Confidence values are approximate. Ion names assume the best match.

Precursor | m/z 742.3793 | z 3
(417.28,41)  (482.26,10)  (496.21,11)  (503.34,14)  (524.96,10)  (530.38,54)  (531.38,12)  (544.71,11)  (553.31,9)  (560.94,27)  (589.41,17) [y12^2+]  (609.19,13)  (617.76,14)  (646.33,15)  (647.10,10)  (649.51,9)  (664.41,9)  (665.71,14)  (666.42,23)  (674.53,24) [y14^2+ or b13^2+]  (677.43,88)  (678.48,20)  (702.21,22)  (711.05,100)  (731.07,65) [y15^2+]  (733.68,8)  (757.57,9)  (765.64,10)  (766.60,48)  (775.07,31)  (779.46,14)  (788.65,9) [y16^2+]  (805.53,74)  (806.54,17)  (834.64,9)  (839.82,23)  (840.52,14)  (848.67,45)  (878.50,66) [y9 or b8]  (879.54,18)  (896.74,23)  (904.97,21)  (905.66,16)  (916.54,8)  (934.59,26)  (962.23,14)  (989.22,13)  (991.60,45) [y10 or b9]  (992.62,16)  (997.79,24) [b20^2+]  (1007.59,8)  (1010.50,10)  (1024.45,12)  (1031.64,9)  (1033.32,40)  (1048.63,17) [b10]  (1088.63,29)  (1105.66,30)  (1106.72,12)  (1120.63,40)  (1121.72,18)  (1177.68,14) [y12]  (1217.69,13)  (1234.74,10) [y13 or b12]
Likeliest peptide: E[Methyl]GSSFQDLLGDALAGPPRAPGR
Assignment confidence: very low, 35%
Runners-up: KLM[Oxidation]LDTWNESIFSNIKNR - very low, 15%

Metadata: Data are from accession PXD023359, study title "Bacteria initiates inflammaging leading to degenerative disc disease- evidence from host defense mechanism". Taxon: Homo sapiens. The sample: clinical group: normal disc. Protease for the digest: trypsin. Run on LTQ Orbitrap Velos, fragmented with CID. MS2 resolution: low (0.5 m/z tolerance).